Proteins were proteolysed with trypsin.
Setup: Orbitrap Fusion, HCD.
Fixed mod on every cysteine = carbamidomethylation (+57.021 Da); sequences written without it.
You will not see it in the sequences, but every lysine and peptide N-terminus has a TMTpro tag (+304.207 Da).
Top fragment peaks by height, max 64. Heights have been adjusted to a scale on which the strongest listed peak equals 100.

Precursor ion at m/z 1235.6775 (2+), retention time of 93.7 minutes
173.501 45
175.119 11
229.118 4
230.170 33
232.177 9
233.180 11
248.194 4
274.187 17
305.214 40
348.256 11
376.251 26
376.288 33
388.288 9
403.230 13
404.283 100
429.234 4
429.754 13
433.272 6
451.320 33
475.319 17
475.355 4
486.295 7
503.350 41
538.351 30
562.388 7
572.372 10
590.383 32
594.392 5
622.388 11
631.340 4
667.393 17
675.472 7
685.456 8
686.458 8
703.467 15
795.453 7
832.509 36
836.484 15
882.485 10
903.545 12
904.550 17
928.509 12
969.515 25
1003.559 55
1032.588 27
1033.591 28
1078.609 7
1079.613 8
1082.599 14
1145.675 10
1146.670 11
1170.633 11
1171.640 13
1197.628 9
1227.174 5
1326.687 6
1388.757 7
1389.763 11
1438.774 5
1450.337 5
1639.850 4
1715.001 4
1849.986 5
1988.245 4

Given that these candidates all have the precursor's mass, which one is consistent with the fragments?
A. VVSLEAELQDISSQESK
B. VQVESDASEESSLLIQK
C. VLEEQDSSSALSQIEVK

VVSLEAELQDISSQESK, labeled A. b and y ions matched in the spectrum: 18 for A, 2 for B and 2 for C.

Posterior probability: 0.99
Peak annotations: 404.283 [b1] | 503.350 [b2] | 305.214 [cleaved tag] | 832.509 [b5] | 451.320 [y1] | 376.288 [a1] | 590.383 [b3] | 538.351 [y2] | 1033.591 [b7 isotope] | 1032.588 [b7] | 969.515 [y6] | 667.393 [y3] | 703.467 [b4] | 1082.599 [y7] | 903.545 [b6] | 1389.763 [b10 isotope] | 1146.670 [b8 isotope] | 882.485 [y5] | 572.372 [b3-H2O] | 1145.675 [b8] | 1197.628 [y8] | 685.456 [b4-H2O] | 562.388 [a3] | 1388.757 [b10] | 795.453 [y4] | 675.472 [a4] | 1227.174 [prec-NH3++] | 1438.774 [y10] | 429.234 [VSLE internal] | 229.118 [DI internal] | 475.355 [a2]